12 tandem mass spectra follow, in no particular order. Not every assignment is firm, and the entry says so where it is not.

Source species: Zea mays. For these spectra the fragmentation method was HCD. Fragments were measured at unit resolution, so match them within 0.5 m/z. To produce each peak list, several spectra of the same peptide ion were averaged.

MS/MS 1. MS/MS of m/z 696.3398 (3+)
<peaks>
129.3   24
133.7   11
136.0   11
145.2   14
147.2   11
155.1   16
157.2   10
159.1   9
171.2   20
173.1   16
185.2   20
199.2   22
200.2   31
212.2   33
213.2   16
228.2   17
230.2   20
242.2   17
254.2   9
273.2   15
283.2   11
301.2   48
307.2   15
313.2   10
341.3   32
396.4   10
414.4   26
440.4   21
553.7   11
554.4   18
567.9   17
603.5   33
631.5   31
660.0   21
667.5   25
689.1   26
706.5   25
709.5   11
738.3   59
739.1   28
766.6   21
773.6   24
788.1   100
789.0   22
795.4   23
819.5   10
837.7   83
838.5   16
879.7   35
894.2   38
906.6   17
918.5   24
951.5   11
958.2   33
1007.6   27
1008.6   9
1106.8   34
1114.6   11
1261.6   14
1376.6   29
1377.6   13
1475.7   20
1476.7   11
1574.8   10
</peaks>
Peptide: ATGALVVVDFYRPSC(cam)GSC(cam)K, very high, 99%
Calculated monoisotopic mass: 2085.9976 Da
Peak identities:
<peaks>
129.3   24 <?>
133.7   11 <?>
136.0   11 <imm. Y>
145.2   14 <a2+>
147.2   11 <y1+>
155.1   16 <b2-H2O+>
157.2   10 <?>
159.1   9 <?>
171.2   20 <?>
173.1   16 <b2+>
185.2   20 <?>
199.2   22 <?>
200.2   31 <?>
212.2   33 <b3-H2O+>
213.2   16 <?>
228.2   17 <?>
230.2   20 <b3+>
242.2   17 <?>
254.2   9 <?>
273.2   15 <a4+>
283.2   11 <b4-H2O+>
301.2   48 <b4+>
307.2   15 <y2+>
313.2   10 <?>
341.3   32 <?>
396.4   10 <b5-H2O+>
414.4   26 <b5+>
440.4   21 <?>
553.7   11 <?>
554.4   18 <?>
567.9   17 <?>
603.5   33 <?>
631.5   31 <y10++>
660.0   21 <?>
667.5   25 <?>
689.1   26 <y11++>
706.5   25 <?>
709.5   11 <?>
738.3   59 <y12++>
739.1   28 <?>
766.6   21 <?>
773.6   24 <?>
788.1   100 <y13++>
789.0   22 <?>
795.4   23 <y7+>
819.5   10 <?>
837.7   83 <y14++>
838.5   16 <?>
879.7   35 <?>
894.2   38 <y15++>
906.6   17 <?>
918.5   24 <?>
951.5   11 <y8+>
958.2   33 <y17++>
1007.6   27 <?>
1008.6   9 <?>
1106.8   34 <?>
1114.6   11 <y9+>
1261.6   14 <y10+>
1376.6   29 <y11+>
1377.6   13 <y11+ isotope>
1475.7   20 <y12+>
1476.7   11 <?>
1574.8   10 <y13+>
</peaks>

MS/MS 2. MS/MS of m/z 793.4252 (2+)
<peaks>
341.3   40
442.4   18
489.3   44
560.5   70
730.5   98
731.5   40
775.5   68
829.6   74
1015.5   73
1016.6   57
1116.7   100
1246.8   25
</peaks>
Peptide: AVVAETGEVVAAQDVK, high, 90%
Calculated monoisotopic mass: 1584.8359 Da
Peak identities:
<peaks>
341.3   40 <b4+>
442.4   18 <a5+>
489.3   44 <y4+>
560.5   70 <y5+>
730.5   98 <y7+>
731.5   40 <y7+ isotope>
775.5   68 <?>
829.6   74 <y8+>
1015.5   73 <y10+>
1016.6   57 <y10+ isotope>
1116.7   100 <y11+>
1246.8   25 <?>
</peaks>

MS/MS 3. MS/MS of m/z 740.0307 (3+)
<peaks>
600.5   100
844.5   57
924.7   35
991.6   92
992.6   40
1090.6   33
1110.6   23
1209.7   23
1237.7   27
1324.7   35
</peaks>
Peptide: ELQVSAEHSFVFEDSPAGIR, high, 90%
Calculated monoisotopic mass: 2217.0702 Da
Peak identities:
<peaks>
600.5   100 <y6+>
844.5   57 <y8+>
924.7   35 <y17++>
991.6   92 <y9+>
992.6   40 <y9+ isotope>
1090.6   33 <y10+>
1110.6   23 <b10-H2O+>
1209.7   23 <b11-H2O+>
1237.7   27 <y11+>
1324.7   35 <y12+>
</peaks>

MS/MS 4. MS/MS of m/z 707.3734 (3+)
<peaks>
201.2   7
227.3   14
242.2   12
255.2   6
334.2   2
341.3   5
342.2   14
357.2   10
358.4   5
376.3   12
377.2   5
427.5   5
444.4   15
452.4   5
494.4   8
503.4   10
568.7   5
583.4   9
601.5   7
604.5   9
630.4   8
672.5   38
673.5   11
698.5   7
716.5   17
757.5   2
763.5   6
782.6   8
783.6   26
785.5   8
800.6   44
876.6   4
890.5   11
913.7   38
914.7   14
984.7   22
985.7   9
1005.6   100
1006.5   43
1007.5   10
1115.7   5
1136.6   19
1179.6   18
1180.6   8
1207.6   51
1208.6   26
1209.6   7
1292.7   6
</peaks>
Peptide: DRFPLSSSDMAIQLDLIAK, high, 90%
Calculated monoisotopic mass: 2119.0983 Da
Peak identities:
<peaks>
201.2   7 <?>
227.3   14 <?>
242.2   12 <?>
255.2   6 <b2-NH3+>
334.2   2 <?>
341.3   5 <?>
342.2   14 <?>
357.2   10 <?>
358.4   5 <?>
376.3   12 <?>
377.2   5 <?>
427.5   5 <y4-NH3+>
444.4   15 <y4+>
452.4   5 <?>
494.4   8 <b9-H2O++>
503.4   10 <b9++>
568.7   5 <b10++>
583.4   9 <?>
601.5   7 <a5+>
604.5   9 <b11++>
630.4   8 <?>
672.5   38 <y6+>
673.5   11 <y6+ isotope>
698.5   7 <b6-H2O+>
716.5   17 <b6+>
757.5   2 <?>
763.5   6 <?>
782.6   8 <y7-H2O+>
783.6   26 <y7-NH3+>
785.5   8 <b7-H2O+>
800.6   44 <y7+>
876.6   4 <?>
890.5   11 <b8+>
913.7   38 <y8+>
914.7   14 <y8+ isotope>
984.7   22 <y9+>
985.7   9 <y9+ isotope>
1005.6   100 <b9+>
1006.5   43 <b9+ isotope>
1007.5   10 <?>
1115.7   5 <y10+>
1136.6   19 <b10+>
1179.6   18 <?>
1180.6   8 <?>
1207.6   51 <b11+>
1208.6   26 <b11+ isotope>
1209.6   7 <?>
1292.7   6 <?>
</peaks>

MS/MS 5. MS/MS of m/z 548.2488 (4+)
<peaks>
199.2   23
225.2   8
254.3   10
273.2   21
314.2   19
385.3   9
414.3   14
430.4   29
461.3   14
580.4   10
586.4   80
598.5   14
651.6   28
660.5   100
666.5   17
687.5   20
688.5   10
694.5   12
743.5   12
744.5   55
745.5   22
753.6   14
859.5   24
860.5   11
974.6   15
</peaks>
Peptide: DKKPESWDDDDDGTWKPR, high, 90%
Calculated monoisotopic mass: 2188.9661 Da
Peak identities:
<peaks>
199.2   23 <?>
225.2   8 <?>
254.3   10 <y2-H2O+>
273.2   21 <?>
314.2   19 <?>
385.3   9 <?>
414.3   14 <?>
430.4   29 <y7++>
461.3   14 <?>
580.4   10 <b5-H2O+>
586.4   80 <y4+>
598.5   14 <b5+>
651.6   28 <y11-H2O++>
660.5   100 <y11++>
666.5   17 <b11++>
687.5   20 <y5+>
688.5   10 <y5+ isotope>
694.5   12 <?>
743.5   12 <b13-H2O++>
744.5   55 <y6+>
745.5   22 <y6+ isotope>
753.6   14 <y12++>
859.5   24 <y7+>
860.5   11 <y7+ isotope>
974.6   15 <y8+>
</peaks>

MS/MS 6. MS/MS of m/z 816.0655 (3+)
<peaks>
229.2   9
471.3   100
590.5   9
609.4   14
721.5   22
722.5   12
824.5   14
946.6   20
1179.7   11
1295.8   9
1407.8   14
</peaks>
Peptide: DAGMDWIIHLDTDELIHPAGAR, low, 60%
Peak identities:
<peaks>
229.2   9 <y2-NH3+>
471.3   100 <y5+>
590.5   9 <y11++ or y6-H2O+>
609.4   14 <?>
721.5   22 <y7+>
722.5   12 <y7+ isotope>
824.5   14 <?>
946.6   20 <y9-NH3+>
1179.7   11 <y11+>
1295.8   9 <?>
1407.8   14 <y13+>
</peaks>

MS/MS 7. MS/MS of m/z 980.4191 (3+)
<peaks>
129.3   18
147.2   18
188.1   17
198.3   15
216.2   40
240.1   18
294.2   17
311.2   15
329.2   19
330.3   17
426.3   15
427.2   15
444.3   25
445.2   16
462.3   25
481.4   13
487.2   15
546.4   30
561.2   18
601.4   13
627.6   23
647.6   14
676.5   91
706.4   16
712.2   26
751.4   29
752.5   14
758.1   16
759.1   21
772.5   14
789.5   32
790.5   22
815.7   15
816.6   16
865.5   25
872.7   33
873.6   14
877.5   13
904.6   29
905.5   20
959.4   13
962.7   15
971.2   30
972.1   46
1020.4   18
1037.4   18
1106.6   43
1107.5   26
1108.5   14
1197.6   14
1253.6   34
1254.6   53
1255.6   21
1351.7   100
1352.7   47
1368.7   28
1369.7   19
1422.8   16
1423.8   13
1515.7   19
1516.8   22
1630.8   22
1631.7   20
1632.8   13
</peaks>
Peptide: C(cam)DADVTSQC(cam)PAALQAPGGC(cam)DNPC(cam)TVFK, high, 90%
Calculated monoisotopic mass: 2938.2354 Da
Peak identities:
<peaks>
129.3   18 <?>
147.2   18 <y1+>
188.1   17 <?>
198.3   15 <?>
216.2   40 <?>
240.1   18 <?>
294.2   17 <y2+>
311.2   15 <?>
329.2   19 <b3-H2O+>
330.3   17 <?>
426.3   15 <?>
427.2   15 <?>
444.3   25 <b4-H2O+>
445.2   16 <?>
462.3   25 <b4+>
481.4   13 <?>
487.2   15 <?>
546.4   30 <?>
561.2   18 <b5+>
601.4   13 <?>
627.6   23 <?>
647.6   14 <?>
676.5   91 <y12++>
706.4   16 <?>
712.2   26 <y13++>
751.4   29 <y6+>
752.5   14 <y6+ isotope>
758.1   16 <?>
759.1   21 <?>
772.5   14 <?>
789.5   32 <?>
790.5   22 <?>
815.7   15 <?>
816.6   16 <?>
865.5   25 <y7+>
872.7   33 <?>
873.6   14 <?>
877.5   13 <b8+>
904.6   29 <?>
905.5   20 <?>
959.4   13 <?>
962.7   15 <?>
971.2   30 <?>
972.1   46 <?>
1020.4   18 <b9-NH3+>
1037.4   18 <b9+>
1106.6   43 <?>
1107.5   26 <?>
1108.5   14 <?>
1197.6   14 <y10+>
1253.6   34 <?>
1254.6   53 <y11+>
1255.6   21 <y11+ isotope>
1351.7   100 <y12+>
1352.7   47 <y12+ isotope>
1368.7   28 <?>
1369.7   19 <?>
1422.8   16 <y13+>
1423.8   13 <y13+ isotope>
1515.7   19 <?>
1516.8   22 <?>
1630.8   22 <?>
1631.7   20 <?>
1632.8   13 <?>
</peaks>

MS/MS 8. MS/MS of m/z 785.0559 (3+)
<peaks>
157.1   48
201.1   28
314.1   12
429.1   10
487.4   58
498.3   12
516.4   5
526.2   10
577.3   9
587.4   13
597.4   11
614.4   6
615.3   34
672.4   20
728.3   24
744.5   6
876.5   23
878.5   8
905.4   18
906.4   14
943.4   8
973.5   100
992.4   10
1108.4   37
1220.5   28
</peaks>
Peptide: AEYQHLYSDLC(cam)PGFLEAIVK, high, 90%
Calculated monoisotopic mass: 2352.1460 Da
Peak identities:
<peaks>
157.1   48 <?>
201.1   28 <b2+>
314.1   12 <?>
429.1   10 <?>
487.4   58 <y9++>
498.3   12 <?>
516.4   5 <?>
526.2   10 <?>
577.3   9 <?>
587.4   13 <?>
597.4   11 <?>
614.4   6 <?>
615.3   34 <?>
672.4   20 <y6+>
728.3   24 <?>
744.5   6 <?>
876.5   23 <y8+>
878.5   8 <?>
905.4   18 <b7+>
906.4   14 <?>
943.4   8 <?>
973.5   100 <y9+>
992.4   10 <b8+>
1108.4   37 <?>
1220.5   28 <b10+>
</peaks>

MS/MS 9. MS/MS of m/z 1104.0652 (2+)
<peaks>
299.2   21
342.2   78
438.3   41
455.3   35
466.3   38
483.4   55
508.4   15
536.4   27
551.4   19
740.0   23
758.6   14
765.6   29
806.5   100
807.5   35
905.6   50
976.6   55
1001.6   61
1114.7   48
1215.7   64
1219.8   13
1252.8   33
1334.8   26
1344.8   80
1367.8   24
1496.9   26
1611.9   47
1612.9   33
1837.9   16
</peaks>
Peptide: AANILLDEDFEAVVGDFGLAK, high, 90%
Calculated monoisotopic mass: 2206.1158 Da
Peak identities:
<peaks>
299.2   21 <?>
342.2   78 <a4+>
438.3   41 <?>
455.3   35 <a5+>
466.3   38 <b5-NH3+>
483.4   55 <b5+>
508.4   15 <?>
536.4   27 <?>
551.4   19 <?>
740.0   23 <y14-H2O++>
758.6   14 <?>
765.6   29 <?>
806.5   100 <y8+>
807.5   35 <y8+ isotope>
905.6   50 <y9+>
976.6   55 <y10+>
1001.6   61 <?>
1114.7   48 <?>
1215.7   64 <?>
1219.8   13 <?>
1252.8   33 <y12+>
1334.8   26 <?>
1344.8   80 <?>
1367.8   24 <y13+>
1496.9   26 <y14+>
1611.9   47 <y15+>
1612.9   33 <y15+ isotope>
1837.9   16 <y17+>
</peaks>

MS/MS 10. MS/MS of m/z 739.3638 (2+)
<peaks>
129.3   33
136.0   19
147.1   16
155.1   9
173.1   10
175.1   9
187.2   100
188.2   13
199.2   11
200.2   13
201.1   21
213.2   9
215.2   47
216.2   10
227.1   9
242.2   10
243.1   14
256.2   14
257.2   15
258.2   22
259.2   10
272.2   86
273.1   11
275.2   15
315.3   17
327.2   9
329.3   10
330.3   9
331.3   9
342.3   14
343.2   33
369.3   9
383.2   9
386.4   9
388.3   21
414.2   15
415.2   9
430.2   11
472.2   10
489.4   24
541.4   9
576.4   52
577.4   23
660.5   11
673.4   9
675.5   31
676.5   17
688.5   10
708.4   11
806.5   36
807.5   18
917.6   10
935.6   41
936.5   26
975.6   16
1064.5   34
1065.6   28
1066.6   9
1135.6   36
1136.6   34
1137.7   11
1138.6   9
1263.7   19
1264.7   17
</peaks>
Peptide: DVGAAEEMVSTLQK, very high, 99%
Calculated monoisotopic mass: 1476.7130 Da
Peak identities:
<peaks>
129.3   33 <?>
136.0   19 <?>
147.1   16 <y1+>
155.1   9 <?>
173.1   10 <?>
175.1   9 <?>
187.2   100 <a2+>
188.2   13 <?>
199.2   11 <?>
200.2   13 <?>
201.1   21 <?>
213.2   9 <?>
215.2   47 <b2+>
216.2   10 <?>
227.1   9 <?>
242.2   10 <?>
243.1   14 <?>
256.2   14 <?>
257.2   15 <y2-H2O+>
258.2   22 <y2-NH3+>
259.2   10 <?>
272.2   86 <b3+>
273.1   11 <?>
275.2   15 <y2+>
315.3   17 <a4+>
327.2   9 <?>
329.3   10 <?>
330.3   9 <?>
331.3   9 <?>
342.3   14 <?>
343.2   33 <b4+>
369.3   9 <?>
383.2   9 <?>
386.4   9 <a5+>
388.3   21 <y3+>
414.2   15 <b5+>
415.2   9 <?>
430.2   11 <?>
472.2   10 <?>
489.4   24 <y4+>
541.4   9 <?>
576.4   52 <y5+>
577.4   23 <y5+ isotope>
660.5   11 <?>
673.4   9 <?>
675.5   31 <y6+>
676.5   17 <y6+ isotope>
688.5   10 <?>
708.4   11 <?>
806.5   36 <y7+>
807.5   18 <y7+ isotope>
917.6   10 <?>
935.6   41 <y8+>
936.5   26 <y8+ isotope>
975.6   16 <?>
1064.5   34 <y9+>
1065.6   28 <y9+ isotope>
1066.6   9 <?>
1135.6   36 <y10+>
1136.6   34 <?>
1137.7   11 <?>
1138.6   9 <?>
1263.7   19 <y12+>
1264.7   17 <y12+ isotope>
</peaks>

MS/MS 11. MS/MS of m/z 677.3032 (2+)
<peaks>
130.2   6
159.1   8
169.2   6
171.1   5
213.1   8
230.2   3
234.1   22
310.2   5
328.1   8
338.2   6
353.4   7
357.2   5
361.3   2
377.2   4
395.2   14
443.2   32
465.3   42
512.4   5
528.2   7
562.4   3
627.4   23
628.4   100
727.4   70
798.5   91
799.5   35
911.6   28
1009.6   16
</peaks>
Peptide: DDDPLAVYAC(cam)SK, very high, 99%
Calculated monoisotopic mass: 1352.5918 Da
Peak identities:
<peaks>
130.2   6 <y1-NH3+>
159.1   8 <?>
169.2   6 <?>
171.1   5 <?>
213.1   8 <b2-H2O+>
230.2   3 <?>
234.1   22 <y2+>
310.2   5 <?>
328.1   8 <b3-H2O+>
338.2   6 <?>
353.4   7 <?>
357.2   5 <?>
361.3   2 <?>
377.2   4 <y3-NH3+>
395.2   14 <?>
443.2   32 <b4+>
465.3   42 <y4+>
512.4   5 <?>
528.2   7 <a5+>
562.4   3 <y10++>
627.4   23 <b6+>
628.4   100 <y5+>
727.4   70 <y6+>
798.5   91 <y7+>
799.5   35 <y7+ isotope>
911.6   28 <y8+>
1009.6   16 <?>
</peaks>

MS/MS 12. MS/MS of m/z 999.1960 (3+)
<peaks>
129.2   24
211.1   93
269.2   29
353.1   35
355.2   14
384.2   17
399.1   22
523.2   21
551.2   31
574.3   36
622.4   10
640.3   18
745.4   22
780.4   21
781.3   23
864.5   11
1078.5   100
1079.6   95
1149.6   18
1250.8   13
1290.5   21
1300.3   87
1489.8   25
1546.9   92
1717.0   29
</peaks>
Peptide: EVGLPSGVLNIVTGLGPDAGAPLSAHPDVDK, high, 90%
Calculated monoisotopic mass: 2994.5662 Da
Peak identities:
<peaks>
129.2   24 <y1-H2O+>
211.1   93 <b2-H2O+>
269.2   29 <?>
353.1   35 <?>
355.2   14 <?>
384.2   17 <?>
399.1   22 <b4+>
523.2   21 <?>
551.2   31 <?>
574.3   36 <?>
622.4   10 <b7-H2O+>
640.3   18 <b7+>
745.4   22 <y15++>
780.4   21 <y24-H2O+++ or y24-NH3+++>
781.3   23 <y7+>
864.5   11 <?>
1078.5   100 <y10+>
1079.6   95 <?>
1149.6   18 <y11+>
1250.8   13 <y26++>
1290.5   21 <y27-H2O++>
1300.3   87 <?>
1489.8   25 <y15+>
1546.9   92 <y16+>
1717.0   29 <y18+>
</peaks>